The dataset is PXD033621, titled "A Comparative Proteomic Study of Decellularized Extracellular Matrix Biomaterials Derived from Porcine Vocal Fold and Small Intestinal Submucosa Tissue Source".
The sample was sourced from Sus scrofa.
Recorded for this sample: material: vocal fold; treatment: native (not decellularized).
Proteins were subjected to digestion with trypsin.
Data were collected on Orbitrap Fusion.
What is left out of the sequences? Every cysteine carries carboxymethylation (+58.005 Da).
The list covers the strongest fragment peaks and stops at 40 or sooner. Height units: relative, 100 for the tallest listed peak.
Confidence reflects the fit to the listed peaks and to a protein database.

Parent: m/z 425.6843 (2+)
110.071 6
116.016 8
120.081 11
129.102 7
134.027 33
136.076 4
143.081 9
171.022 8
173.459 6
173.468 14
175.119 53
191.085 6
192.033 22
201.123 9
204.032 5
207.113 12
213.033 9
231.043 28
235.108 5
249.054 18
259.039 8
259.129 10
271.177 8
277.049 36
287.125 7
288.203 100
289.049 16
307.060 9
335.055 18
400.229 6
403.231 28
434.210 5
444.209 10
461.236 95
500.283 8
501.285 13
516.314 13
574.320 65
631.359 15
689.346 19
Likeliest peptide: CDADIQK
Posterior probability: 85%
Modifications: only the fixed ones | Molecular formula: C33H55N9O15S | Backbone bonds with an ion: 2 of 6 | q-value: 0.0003 | Observed mass: 849.354 Da | Residues the ladder does not order: A3-K7
Explained peaks:
* 574.320 = y5
* 689.346 = y6
* 277.049 = b2
* 129.102 = y1-H2O
* 259.039 = b2-H2O
* 134.027 = a1
* 249.054 = a2